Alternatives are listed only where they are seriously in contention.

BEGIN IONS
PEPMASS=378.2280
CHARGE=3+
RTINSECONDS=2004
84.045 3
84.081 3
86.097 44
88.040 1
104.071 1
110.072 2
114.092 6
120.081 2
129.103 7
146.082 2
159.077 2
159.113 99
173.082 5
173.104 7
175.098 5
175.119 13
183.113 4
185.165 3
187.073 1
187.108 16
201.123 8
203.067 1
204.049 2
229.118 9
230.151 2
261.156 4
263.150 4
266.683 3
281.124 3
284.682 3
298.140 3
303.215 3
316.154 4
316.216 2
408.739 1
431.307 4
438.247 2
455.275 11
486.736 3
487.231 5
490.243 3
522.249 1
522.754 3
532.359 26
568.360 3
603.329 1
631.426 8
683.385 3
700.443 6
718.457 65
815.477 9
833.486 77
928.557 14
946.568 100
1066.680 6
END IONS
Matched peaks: y1 +R (175.119) | y2 +K (303.215) | y3 +K (431.307) | y4 +T (532.359) | y4++ (266.683) | y5 +V (631.426) | y5++ (316.216) | y6 +S (718.457) | y7 +D (833.486) | y8 +I (946.568) | b2 +SV (187.108) | y6-H2O (700.443) | y7-H2O (815.477) | y8-H2O (928.557) | a2 (159.113) | int(VT-H2O) (183.113) | int(VT) (201.123) | int(DS) (203.067) | int(ID) (229.118) | int(TK) (230.151) | int(IDS-H2O) (298.140) | int(IDS) (316.154) | imm. K-NH3 (84.081) | imm. L/I (86.097) | imm. D (88.040)
Putative IDs:
* SVIDSVTKKR | 99%
PTMs: none | Calculated mass: 1131.6612 Da | Precursor mass error: +0.9 ppm | Bonds covered: 8 of 9 | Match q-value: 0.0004 | Protein: Sacsin (SACS, Q9NZJ4) | Residues: 2783-2792

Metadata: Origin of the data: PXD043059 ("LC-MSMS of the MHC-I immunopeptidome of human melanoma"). Source species: Homo sapiens. Experimental condition: extract: MHC class I immunoprecipitated peptides. Keep in mind that nobody digested this sample with a protease before measuring it. Instrument for these spectra: orbitrap.